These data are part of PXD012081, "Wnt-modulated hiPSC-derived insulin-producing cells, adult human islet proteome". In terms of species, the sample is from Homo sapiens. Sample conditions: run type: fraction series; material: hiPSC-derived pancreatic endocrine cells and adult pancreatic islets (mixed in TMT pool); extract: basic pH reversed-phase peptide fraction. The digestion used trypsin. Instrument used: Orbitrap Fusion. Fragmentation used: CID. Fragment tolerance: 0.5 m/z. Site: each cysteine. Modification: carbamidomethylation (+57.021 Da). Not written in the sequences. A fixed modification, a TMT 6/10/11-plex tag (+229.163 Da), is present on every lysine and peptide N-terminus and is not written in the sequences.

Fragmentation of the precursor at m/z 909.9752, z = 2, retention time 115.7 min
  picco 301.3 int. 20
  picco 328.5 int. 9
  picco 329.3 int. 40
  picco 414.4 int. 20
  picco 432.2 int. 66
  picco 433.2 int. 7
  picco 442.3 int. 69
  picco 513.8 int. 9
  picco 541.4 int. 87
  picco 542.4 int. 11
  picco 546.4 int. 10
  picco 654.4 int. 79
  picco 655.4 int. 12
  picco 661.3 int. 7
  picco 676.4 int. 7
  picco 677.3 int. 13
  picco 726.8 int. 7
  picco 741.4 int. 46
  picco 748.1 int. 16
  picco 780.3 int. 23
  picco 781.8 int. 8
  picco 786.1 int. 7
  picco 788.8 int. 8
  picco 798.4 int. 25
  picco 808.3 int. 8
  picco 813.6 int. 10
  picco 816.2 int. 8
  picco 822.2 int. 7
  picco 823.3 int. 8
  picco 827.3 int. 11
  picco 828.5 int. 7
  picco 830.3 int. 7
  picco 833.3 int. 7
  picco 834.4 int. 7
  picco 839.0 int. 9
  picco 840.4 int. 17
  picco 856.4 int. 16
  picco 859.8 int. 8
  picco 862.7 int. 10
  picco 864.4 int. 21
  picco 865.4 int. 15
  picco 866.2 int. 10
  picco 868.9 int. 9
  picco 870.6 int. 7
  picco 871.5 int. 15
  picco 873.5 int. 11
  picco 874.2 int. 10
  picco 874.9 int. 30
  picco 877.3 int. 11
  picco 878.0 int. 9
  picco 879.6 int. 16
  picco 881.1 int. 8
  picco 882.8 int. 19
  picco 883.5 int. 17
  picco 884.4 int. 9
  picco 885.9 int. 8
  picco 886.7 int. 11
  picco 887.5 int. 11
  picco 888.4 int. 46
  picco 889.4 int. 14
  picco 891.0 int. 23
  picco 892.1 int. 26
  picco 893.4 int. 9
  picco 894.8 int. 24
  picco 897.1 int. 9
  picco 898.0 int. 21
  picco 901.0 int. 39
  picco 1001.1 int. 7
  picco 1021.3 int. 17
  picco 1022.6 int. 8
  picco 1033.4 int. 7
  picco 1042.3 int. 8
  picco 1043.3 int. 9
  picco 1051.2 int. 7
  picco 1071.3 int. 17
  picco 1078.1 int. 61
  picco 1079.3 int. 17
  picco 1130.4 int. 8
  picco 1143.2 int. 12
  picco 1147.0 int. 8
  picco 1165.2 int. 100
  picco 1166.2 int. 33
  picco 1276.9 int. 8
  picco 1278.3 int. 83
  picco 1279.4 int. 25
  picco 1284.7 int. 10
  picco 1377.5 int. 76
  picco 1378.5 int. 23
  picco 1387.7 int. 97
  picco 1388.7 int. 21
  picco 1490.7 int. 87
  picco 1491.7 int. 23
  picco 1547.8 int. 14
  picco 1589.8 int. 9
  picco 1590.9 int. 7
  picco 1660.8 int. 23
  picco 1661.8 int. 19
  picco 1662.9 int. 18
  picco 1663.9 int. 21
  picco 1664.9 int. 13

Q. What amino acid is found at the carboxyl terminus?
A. R, arginine.

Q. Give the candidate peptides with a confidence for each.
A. VIVLSGLCSNDCPR (almost certain, 99%)

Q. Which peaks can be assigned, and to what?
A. 432.2 = y3+; 661.3 = y5+; 748.1 = y6+; 1021.3 = y8+; 1078.1 = y9+; 1165.2 = y10+; 1278.3 = y11+; 1377.5 = y12+; 1490.7 = y13+; 329.3 = b1+; 442.3 = b2+; 541.4 = b3+; 654.4 = b4+; 741.4 = b5+; 798.4 = b6+; 1387.7 = b11+; 1547.8 = b12+; 780.3 = b6-H2O+; 893.4 = b7-H2O+; 301.3 = a1+; 414.4 = a2+; 901.0 = p-H2O++; 433.2 = y3+ M+1; 542.4 = b3+ M+1; 655.4 = b4+ M+1; 1079.3 = y9+ M+1; 1166.2 = y10+ M+1; 1279.4 = y11+ M+1; 1378.5 = y12+ M+1; 1388.7 = b11+ M+1; 1491.7 = y13+ M+1

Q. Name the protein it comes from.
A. T-cell immunomodulatory protein (ITFG1, Q8TB96), residues 442 to 455.

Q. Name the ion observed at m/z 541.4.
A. That peak, m/z 541.4, is b3+: the first 3 residues (VIV), charge 1+.